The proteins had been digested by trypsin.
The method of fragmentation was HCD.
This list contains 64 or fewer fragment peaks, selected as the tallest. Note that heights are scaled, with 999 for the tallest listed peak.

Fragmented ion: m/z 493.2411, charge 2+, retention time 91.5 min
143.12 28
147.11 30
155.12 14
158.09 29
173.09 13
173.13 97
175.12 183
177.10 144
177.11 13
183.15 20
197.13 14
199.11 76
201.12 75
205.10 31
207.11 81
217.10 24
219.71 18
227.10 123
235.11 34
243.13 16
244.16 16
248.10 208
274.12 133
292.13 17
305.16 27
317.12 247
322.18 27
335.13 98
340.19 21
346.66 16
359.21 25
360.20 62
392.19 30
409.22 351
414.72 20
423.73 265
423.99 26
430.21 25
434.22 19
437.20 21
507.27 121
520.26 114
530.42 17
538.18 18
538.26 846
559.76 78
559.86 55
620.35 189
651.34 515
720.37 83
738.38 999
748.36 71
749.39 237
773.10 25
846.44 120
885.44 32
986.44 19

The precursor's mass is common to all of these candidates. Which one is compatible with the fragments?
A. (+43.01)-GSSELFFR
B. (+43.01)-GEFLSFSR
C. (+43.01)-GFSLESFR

(+43.01)-GFSLESFR, option C. Compare the matched b and y ions: 3 for A, 3 for B and 9 for C.

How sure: 0.99
Ions assigned: y_1-NH3 at 158.09; int. SL-CO at 173.13; y_1 at 175.12; int. SL at 201.12; int. FS-CO at 207.11; int. FS-H2O at 217.10; int. FS at 235.11; int. LE at 243.13; b_2 at 248.10; y_2-NH3 at 305.16; b_3-H2O at 317.12; y_2 at 322.18; b_3 at 335.13; y_3-NH3 at 392.19; y_3 at 409.22; b_4-H2O at 430.21; y_7-H2O^2 at 434.22; y_4-H2O at 520.26; y_4 at 538.26; y_5 at 651.34; y_6-H2O at 720.37; y_6 at 738.38; y_7 at 885.44